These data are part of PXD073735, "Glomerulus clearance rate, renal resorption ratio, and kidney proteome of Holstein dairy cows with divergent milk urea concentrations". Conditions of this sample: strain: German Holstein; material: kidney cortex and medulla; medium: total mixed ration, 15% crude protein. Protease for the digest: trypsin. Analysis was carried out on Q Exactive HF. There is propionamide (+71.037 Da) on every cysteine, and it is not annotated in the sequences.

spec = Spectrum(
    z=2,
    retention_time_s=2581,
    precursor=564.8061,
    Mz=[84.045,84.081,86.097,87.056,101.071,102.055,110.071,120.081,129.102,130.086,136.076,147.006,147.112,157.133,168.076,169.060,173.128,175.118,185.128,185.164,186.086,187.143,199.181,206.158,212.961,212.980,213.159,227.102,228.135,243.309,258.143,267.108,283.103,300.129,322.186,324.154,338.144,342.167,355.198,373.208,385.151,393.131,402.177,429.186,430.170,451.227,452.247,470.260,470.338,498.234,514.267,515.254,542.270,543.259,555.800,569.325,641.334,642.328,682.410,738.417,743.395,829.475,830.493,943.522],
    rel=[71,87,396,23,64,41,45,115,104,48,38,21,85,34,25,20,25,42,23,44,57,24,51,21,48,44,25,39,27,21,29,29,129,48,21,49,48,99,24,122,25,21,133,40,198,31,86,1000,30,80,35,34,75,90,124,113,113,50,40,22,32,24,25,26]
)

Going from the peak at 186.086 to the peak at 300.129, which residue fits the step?
For a gap of 114.043, the match is asparagine (N), with residue mass 114.043.

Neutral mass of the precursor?
1127.598 Da, where the mass equals 2 times (m/z − 1.00728).

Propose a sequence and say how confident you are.
QGNFLVPPEK
Confidence: almost certain

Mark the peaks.
y4 (470.260), immonium L/I (86.097), b4-NH3 (430.170), b3-NH3 (283.103), precursor-H2O++ (555.800), y3 (373.208), immonium F (120.081), y5 (569.325), b6-H2O (641.334), y1-H2O (129.102), b5-NH3 (543.259), immonium K-NH3 (84.081), y4-H2O (452.247), y1 (147.112), b5-H2O (542.270), immonium E-H2O (84.045), a1 (101.071), b2 (186.086), b6-NH3 (642.328), int PPE (324.154), y1-NH3 (130.086), b3 (300.129), int LV-CO (185.164), immonium E (102.055), y6 (682.410), b4-H2O (429.186), int PE (227.102), y2-H2O (258.143), y8 (943.522), b2-H2O (168.076), int LV (213.159), y7 (829.475), y3-H2O (355.198), immonium N (87.056), b2-NH3 (169.060)